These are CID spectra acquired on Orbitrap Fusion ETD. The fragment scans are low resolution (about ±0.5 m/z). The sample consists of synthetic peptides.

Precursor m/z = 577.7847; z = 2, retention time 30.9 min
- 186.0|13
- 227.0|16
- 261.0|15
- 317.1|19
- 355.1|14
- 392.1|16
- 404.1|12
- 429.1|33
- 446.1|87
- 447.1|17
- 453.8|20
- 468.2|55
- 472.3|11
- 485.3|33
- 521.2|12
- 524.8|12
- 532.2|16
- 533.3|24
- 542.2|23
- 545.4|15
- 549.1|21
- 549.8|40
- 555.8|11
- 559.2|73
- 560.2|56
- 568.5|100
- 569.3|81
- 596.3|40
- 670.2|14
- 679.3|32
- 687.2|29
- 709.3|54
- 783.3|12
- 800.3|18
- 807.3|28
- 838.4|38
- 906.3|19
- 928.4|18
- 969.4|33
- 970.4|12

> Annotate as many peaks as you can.
227.0 is y2 | 355.1 is y3 | 468.2 is y4 | 596.3 is y5 | 709.3 is y6 | 838.4 is y7 | 969.4 is y8 | 485.3 is y8^2 | 186.0 is b2 | 317.1 is b3 | 446.1 is b4 | 559.2 is b5 | 687.2 is b6 | 800.3 is b7 | 928.4 is b8 | 429.1 is b4-NH3 | 670.2 is b6-NH3 | 783.3 is b7-NH3 | 533.3 is b9^2 or y9-H2O^2 | 542.2 is b5-NH3 or y9^2 | 568.5 is parent-H2O^2 | 447.1 is b4 isotope | 970.4 is y8 isotope

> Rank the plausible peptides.
ANMELQLQHA
ID confidence: near certain

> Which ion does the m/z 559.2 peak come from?
m/z 559.2 is assigned as b5, that is, the first 5 residues (ANMEL), charge 1+.

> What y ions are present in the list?
y2, y3, y4, y5, y6, y7 and y8.

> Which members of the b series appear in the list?
b2, b3, b4, b5, b6, b7 and b8.